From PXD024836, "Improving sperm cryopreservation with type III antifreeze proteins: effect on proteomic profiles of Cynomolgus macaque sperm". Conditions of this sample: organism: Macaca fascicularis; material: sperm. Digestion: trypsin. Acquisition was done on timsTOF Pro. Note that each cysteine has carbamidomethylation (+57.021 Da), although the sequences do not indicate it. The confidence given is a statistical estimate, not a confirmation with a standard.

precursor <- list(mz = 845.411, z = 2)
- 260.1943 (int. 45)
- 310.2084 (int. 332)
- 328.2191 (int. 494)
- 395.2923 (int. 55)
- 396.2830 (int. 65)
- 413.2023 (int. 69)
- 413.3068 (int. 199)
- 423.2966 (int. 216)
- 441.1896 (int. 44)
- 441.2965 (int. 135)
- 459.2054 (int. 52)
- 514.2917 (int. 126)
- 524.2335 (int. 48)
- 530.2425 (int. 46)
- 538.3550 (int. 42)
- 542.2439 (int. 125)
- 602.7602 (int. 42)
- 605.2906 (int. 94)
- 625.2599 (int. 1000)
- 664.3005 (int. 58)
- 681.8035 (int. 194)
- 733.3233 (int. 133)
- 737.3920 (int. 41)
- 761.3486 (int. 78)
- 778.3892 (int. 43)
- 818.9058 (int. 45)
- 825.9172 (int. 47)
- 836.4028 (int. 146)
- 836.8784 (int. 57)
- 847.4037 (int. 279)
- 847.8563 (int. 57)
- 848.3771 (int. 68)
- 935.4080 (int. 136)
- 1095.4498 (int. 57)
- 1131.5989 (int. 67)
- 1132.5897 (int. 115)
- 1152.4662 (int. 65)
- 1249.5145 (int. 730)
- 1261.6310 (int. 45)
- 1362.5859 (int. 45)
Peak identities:
* 514.2917 = y4
* 761.3486 = y6 +SC
* 848.3771 = y7 +S
* 935.4080 = y8 +S
* 1095.4498 = y9 +C
* 1152.4662 = y10 +G
* 1249.5145 = y11 +P
* 625.2599 = y11 2+
* 1362.5859 = y12 +L
* 681.8035 = y12 2+
* 328.2191 = b3 +LLT
* 441.2965 = b4 +L
* 538.3550 = b5 +P
* 459.2054 = y8-H2O 2+
* 310.2084 = b3-H2O
* 423.2966 = b4-H2O
* 737.3920 = b7-H2O
* 413.3068 = a4
* 836.4028 = precursor-H2O 2+
Best candidate: LLTLPGCSSSCPLER (confidence 0.99)
Modifications: only the fixed ones; Share of listed intensity explained: 72%; Observed mass: 1688.807 Da; Specificity: one end was not made by the enzyme